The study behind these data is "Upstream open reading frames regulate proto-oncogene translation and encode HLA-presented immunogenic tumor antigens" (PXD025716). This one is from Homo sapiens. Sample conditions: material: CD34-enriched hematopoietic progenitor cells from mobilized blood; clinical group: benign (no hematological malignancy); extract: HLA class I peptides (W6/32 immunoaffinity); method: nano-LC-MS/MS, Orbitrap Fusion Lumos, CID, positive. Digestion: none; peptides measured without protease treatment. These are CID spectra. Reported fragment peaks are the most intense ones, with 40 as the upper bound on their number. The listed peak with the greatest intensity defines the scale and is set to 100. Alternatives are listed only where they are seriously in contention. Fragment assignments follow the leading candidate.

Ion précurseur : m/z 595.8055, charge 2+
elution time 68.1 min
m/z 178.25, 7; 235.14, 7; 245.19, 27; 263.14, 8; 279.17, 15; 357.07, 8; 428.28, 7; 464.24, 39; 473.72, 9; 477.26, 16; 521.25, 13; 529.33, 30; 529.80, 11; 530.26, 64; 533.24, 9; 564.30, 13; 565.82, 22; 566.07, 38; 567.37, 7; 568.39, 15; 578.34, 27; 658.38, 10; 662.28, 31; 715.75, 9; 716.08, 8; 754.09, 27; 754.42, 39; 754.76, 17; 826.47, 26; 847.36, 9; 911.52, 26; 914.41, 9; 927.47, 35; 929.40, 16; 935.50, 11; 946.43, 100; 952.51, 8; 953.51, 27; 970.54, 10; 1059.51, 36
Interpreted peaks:
946.43 b9
1059.51 b10
662.28 b6
529.33 y5
245.19 y2
826.47 y8
929.40 b9-NH3
658.38 y6
533.24 b5
847.36 b8
Possible identities:
1. SYNPAENAVLL [99%]
Modified residues: none
Formula: C53H83N13O18
Share of listed intensity explained: 35%
Backbone bonds with an ion: 6 of 10
Species: Homo sapiens
Residues the ladder does not order: S1-N3, P4-A5, N7-A8